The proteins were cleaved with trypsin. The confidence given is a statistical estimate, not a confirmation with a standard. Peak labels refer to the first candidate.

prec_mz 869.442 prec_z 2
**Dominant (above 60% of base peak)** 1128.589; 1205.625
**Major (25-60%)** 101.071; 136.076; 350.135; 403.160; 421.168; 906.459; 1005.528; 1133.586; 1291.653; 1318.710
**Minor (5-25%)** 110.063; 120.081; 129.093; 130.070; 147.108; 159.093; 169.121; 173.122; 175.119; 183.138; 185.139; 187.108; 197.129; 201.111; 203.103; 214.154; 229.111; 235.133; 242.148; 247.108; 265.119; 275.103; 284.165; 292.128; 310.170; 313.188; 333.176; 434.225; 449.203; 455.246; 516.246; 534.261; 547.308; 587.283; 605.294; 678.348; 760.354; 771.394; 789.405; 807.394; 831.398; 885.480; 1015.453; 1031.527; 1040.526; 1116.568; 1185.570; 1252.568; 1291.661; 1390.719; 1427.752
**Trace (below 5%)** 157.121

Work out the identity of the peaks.
333.176 [y3 +GEK] | 434.225 [y4 +T] | 547.308 [y5 +L] | 678.348 [y6 +M] | 807.394 [y7 +E] | 906.459 [y8 +V] | 1005.528 [y9 +V] | 1133.586 [y10 +Q] | 421.168 [b3 +EYQ] | 534.261 [b4 +L] | 605.294 [b5 +A] | 1116.568 [y10-NH3] | 1427.752 [y13-H2O] | 275.103 [b2-H2O] | 403.160 [b3-H2O] | 516.246 [b4-H2O] | 587.283 [b5-H2O] | 265.119 [a2] | 214.154 [int QL-CO] | 242.148 [int QL] | 292.128 [int YQ] | 313.188 [int QLA] | 101.071 [immonium Q] | 136.076 [immonium Y]

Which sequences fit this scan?
#1 EYQLAQVVEMLTGEK (confident)

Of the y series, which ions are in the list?
y3, y4, y5, y6, y7, y8, y9 and y10.

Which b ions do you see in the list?
b3, b4 and b5.

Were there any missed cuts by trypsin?
Missed cleavages: none.

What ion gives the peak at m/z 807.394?
The peak at m/z 807.394 belongs to y7, i.e. the last 7 residues (EMLTGEK), charge 1+.